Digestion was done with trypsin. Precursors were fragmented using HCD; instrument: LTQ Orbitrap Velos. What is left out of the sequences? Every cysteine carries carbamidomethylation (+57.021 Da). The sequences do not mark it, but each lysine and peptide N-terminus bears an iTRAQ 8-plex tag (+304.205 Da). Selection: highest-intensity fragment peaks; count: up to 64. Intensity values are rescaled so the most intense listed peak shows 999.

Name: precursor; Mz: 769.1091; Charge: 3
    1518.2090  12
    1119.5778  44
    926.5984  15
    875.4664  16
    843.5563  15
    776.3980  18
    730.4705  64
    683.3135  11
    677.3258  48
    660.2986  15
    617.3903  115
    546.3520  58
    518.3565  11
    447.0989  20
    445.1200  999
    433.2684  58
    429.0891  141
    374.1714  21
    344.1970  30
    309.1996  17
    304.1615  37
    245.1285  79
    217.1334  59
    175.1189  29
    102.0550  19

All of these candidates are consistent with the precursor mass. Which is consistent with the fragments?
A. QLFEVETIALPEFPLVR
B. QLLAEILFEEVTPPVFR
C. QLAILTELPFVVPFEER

C, sequence QLAILTELPFVVPFEER. Ion matches (b and y): 3 for A, 4 for B and 11 for C.

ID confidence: confident
Annotated peaks: immonium E = 102.0550 | y1 = 175.1189 | y2 = 304.1615 | internal-PFV = 344.1970 | internal-PFE = 374.1714 | b1 = 433.2684 | a2 = 518.3565 | b2 = 546.3520 | b3 = 617.3903 | y5-NH3 = 660.2986 | y5 = 677.3258 | b4 = 730.4705 | y6 = 776.3980 | b5 = 843.5563 | y7 = 875.4664 | b6-H2O = 926.5984 | y9 = 1119.5778